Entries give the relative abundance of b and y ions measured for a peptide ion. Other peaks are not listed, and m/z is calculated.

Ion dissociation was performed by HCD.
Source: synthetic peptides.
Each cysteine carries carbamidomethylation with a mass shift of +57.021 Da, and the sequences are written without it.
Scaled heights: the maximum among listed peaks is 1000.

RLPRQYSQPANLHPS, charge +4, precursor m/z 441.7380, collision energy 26
m/z 515.28 intensidad 1000 b8²⁺
m/z 451.25 intensidad 230 b7²⁺
m/z 567.29 intensidad 212 y5
m/z 368.19 intensidad 118 y7²⁺
m/z 407.74 intensidad 61 b6²⁺
m/z 203.10 intensidad 60 y2
m/z 735.38 intensidad 57 y7
m/z 638.33 intensidad 42 y6
m/z 340.16 intensidad 42 y3
m/z 599.33 intensidad 33 b10²⁺
m/z 453.25 intensidad 29 y4
m/z 301.17 intensidad 14 b7³⁺
m/z 106.05 intensidad 14 y1
m/z 326.21 intensidad 14 b5²⁺
m/z 343.86 intensidad 10 b8³⁺
m/z 621.30 intensidad 9 y11²⁺
m/z 656.35 intensidad 7 b11²⁺
m/z 712.89 intensidad 6 b12²⁺
m/z 284.15 intensidad 5 y5²⁺
m/z 557.27 intensidad 5 y10²⁺
m/z 432.22 intensidad 4 y8²⁺
m/z 376.21 intensidad 4 b9³⁺
m/z 262.18 intensidad 3 b4²⁺
m/z 437.90 intensidad 3 b11³⁺
m/z 270.19 intensidad 2 b2
m/z 563.81 intensidad 2 b9²⁺

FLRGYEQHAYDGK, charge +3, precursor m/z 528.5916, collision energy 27
m/z 690.82 intensidad 1000 b11²⁺
m/z 147.11 intensidad 855 y1
m/z 204.13 intensidad 782 y2
m/z 516.26 intensidad 564 b8²⁺
m/z 551.78 intensidad 540 b9²⁺
m/z 894.45 intensidad 486 b7
m/z 345.66 intensidad 436 y6²⁺
m/z 553.26 intensidad 426 y5
m/z 766.39 intensidad 410 b6
m/z 690.32 intensidad 203 y6
m/z 482.22 intensidad 191 y4
m/z 633.31 intensidad 167 b10²⁺
m/z 319.16 intensidad 152 y3

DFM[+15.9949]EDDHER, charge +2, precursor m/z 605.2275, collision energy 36
m/z 175.12 intensidad 1000 y1
m/z 800.32 intensidad 886 y6
m/z 441.22 intensidad 820 y3
m/z 671.27 intensidad 480 y5
m/z 556.25 intensidad 413 y4
m/z 263.10 intensidad 305 b2
m/z 304.16 intensidad 148 y2
m/z 947.35 intensidad 135 y7
m/z 410.14 intensidad 126 b3
m/z 474.18 intensidad 102 y7²⁺

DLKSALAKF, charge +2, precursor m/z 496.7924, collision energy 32
m/z 636.37 intensidad 1000 y6
m/z 166.09 intensidad 701 y1
m/z 294.18 intensidad 649 y2
m/z 699.40 intensidad 612 b7
m/z 764.47 intensidad 601 y7
m/z 382.74 intensidad 551 y7²⁺
m/z 439.28 intensidad 410 y8²⁺
m/z 628.37 intensidad 371 b6
m/z 365.22 intensidad 253 y3
m/z 515.28 intensidad 224 b5
m/z 549.34 intensidad 212 y5
m/z 229.12 intensidad 133 b2
m/z 444.25 intensidad 127 b4
m/z 478.30 intensidad 127 y4
m/z 357.21 intensidad 90 b3
m/z 827.50 intensidad 74 b8
m/z 414.25 intensidad 48 b8²⁺

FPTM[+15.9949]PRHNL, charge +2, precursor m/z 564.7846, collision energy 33
m/z 636.36 intensidad 1000 y5
m/z 491.25 intensidad 928 y8²⁺
m/z 884.44 intensidad 765 y7
m/z 132.10 intensidad 241 y1
m/z 783.39 intensidad 230 y6
m/z 442.72 intensidad 198 y7²⁺
m/z 981.49 intensidad 176 y8
m/z 346.18 intensidad 158 b3
m/z 245.13 intensidad 120 b2
m/z 246.14 intensidad 96 y2

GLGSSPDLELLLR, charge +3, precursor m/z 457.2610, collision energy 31
m/z 514.37 intensidad 1000 y4
m/z 401.29 intensidad 800 y3
m/z 643.41 intensidad 505 y5
m/z 288.20 intensidad 462 y2
m/z 175.12 intensidad 385 y1
m/z 756.50 intensidad 360 y6
m/z 171.11 intensidad 173 b2
m/z 871.52 intensidad 166 y7
m/z 484.79 intensidad 121 y8²⁺
m/z 614.28 intensidad 113 b7
m/z 968.58 intensidad 59 y8
m/z 228.13 intensidad 52 b3
m/z 201.15 intensidad 45 y3²⁺
m/z 257.69 intensidad 40 y4²⁺
m/z 856.40 intensidad 34 b9
m/z 727.36 intensidad 28 b8
m/z 315.17 intensidad 16 b4
m/z 499.25 intensidad 13 b6
m/z 378.75 intensidad 11 y6²⁺

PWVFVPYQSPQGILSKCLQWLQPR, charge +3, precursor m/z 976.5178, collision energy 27
m/z 1150.10 intensidad 1000 y19²⁺
m/z 284.14 intensidad 369 b2
m/z 383.21 intensidad 333 b3
m/z 530.28 intensidad 296 b4
m/z 629.34 intensidad 259 b5
m/z 1273.17 intensidad 164 y21²⁺
m/z 1199.64 intensidad 131 y20²⁺
m/z 1322.71 intensidad 99 y22²⁺
m/z 912.50 intensidad 56 y15²⁺
m/z 956.02 intensidad 54 y16²⁺
m/z 272.17 intensidad 53 y2
m/z 1101.58 intensidad 44 y18²⁺
m/z 1100.57 intensidad 26 y8
m/z 1315.69 intensidad 25 y10
m/z 400.23 intensidad 25 y3
m/z 1428.78 intensidad 24 y11
m/z 699.39 intensidad 23 y5
m/z 1020.05 intensidad 16 y17²⁺
m/z 827.45 intensidad 16 y6
m/z 1228.66 intensidad 16 y9
m/z 513.31 intensidad 15 y4
m/z 1104.55 intensidad 12 b9
m/z 1823.99 intensidad 12 y15
m/z 940.54 intensidad 11 y7
m/z 1017.52 intensidad 11 b8
m/z 1264.66 intensidad 9 b21²⁺
m/z 1598.88 intensidad 9 y13
m/z 714.89 intensidad 9 y11²⁺
m/z 1911.03 intensidad 8 y16
m/z 799.95 intensidad 7 y13²⁺
m/z 614.83 intensidad 7 y9²⁺
m/z 658.35 intensidad 5 y10²⁺
m/z 726.40 intensidad 5 b6
m/z 175.12 intensidad 4 y1

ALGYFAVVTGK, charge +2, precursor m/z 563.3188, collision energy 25
m/z 941.51 intensidad 1000 y9
m/z 185.13 intensidad 658 b2
m/z 721.42 intensidad 549 y7
m/z 574.36 intensidad 280 y6
m/z 242.15 intensidad 267 b3
m/z 305.18 intensidad 144 y3
m/z 404.25 intensidad 135 y4
m/z 884.49 intensidad 123 y8
m/z 503.32 intensidad 104 y5
m/z 405.21 intensidad 89 b4
m/z 527.80 intensidad 75 y10²⁺
m/z 204.13 intensidad 56 y2
m/z 442.75 intensidad 35 y8²⁺
m/z 552.28 intensidad 33 b5
m/z 361.22 intensidad 30 y7²⁺
m/z 147.11 intensidad 26 y1
m/z 623.32 intensidad 18 b6
m/z 471.26 intensidad 16 y9²⁺
m/z 1054.59 intensidad 12 y10
m/z 979.52 intensidad 8 b10
m/z 821.46 intensidad 7 b8
m/z 922.50 intensidad 4 b9

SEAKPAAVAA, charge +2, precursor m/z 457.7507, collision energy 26
m/z 754.41 intensidad 1000 b8
m/z 655.34 intensidad 819 b7
m/z 161.09 intensidad 646 y2
m/z 217.08 intensidad 134 b2
m/z 698.42 intensidad 133 y8
m/z 377.71 intensidad 125 b8²⁺
m/z 825.45 intensidad 99 b9
m/z 328.17 intensidad 57 b7²⁺
m/z 413.23 intensidad 44 b9²⁺
m/z 288.12 intensidad 37 b3
m/z 499.29 intensidad 32 y6
m/z 584.30 intensidad 29 b6
m/z 627.38 intensidad 22 y7
m/z 416.21 intensidad 20 b4
m/z 260.16 intensidad 18 y3

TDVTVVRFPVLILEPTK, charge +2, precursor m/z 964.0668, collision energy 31
m/z 345.21 intensidad 1000 y3
m/z 1582.92 intensidad 350 b14
m/z 856.03 intensidad 314 y15²⁺
m/z 1227.71 intensidad 241 b11
m/z 1340.79 intensidad 173 b12
m/z 614.36 intensidad 146 b11²⁺
m/z 147.11 intensidad 131 y1
m/z 587.34 intensidad 122 y5
m/z 1453.88 intensidad 120 b13
m/z 248.16 intensidad 114 y2
m/z 1114.63 intensidad 112 b10
m/z 474.26 intensidad 94 y4
m/z 771.44 intensidad 68 b7
m/z 1312.80 intensidad 65 y11
m/z 670.90 intensidad 62 b12²⁺
m/z 918.50 intensidad 53 b8
m/z 316.15 intensidad 48 b3
m/z 557.82 intensidad 45 b10²⁺
m/z 700.42 intensidad 41 y6
m/z 417.20 intensidad 39 b4
m/z 1156.70 intensidad 36 y10
m/z 217.08 intensidad 36 b2
m/z 1009.63 intensidad 36 y9
m/z 813.51 intensidad 32 y7
m/z 516.27 intensidad 26 b5
m/z 727.44 intensidad 14 b13²⁺
m/z 806.50 intensidad 13 y14²⁺
m/z 508.28 intensidad 12 b9²⁺
m/z 912.58 intensidad 11 y8
m/z 1510.94 intensidad 11 y13
m/z 1411.87 intensidad 11 y12
m/z 656.90 intensidad 9 y11²⁺

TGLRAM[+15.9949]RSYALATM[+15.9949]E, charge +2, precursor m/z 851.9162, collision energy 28
m/z 295.10 intensidad 1000 y2
m/z 396.14 intensidad 857 y3
m/z 778.39 intensidad 595 b14²⁺
m/z 467.18 intensidad 223 y4
m/z 654.35 intensidad 217 b12²⁺
m/z 704.87 intensidad 213 b13²⁺
m/z 428.26 intensidad 207 b4
m/z 618.83 intensidad 202 b11²⁺
m/z 901.40 intensidad 167 y8
m/z 562.29 intensidad 114 b10²⁺
m/z 526.77 intensidad 109 b9²⁺
m/z 148.06 intensidad 92 y1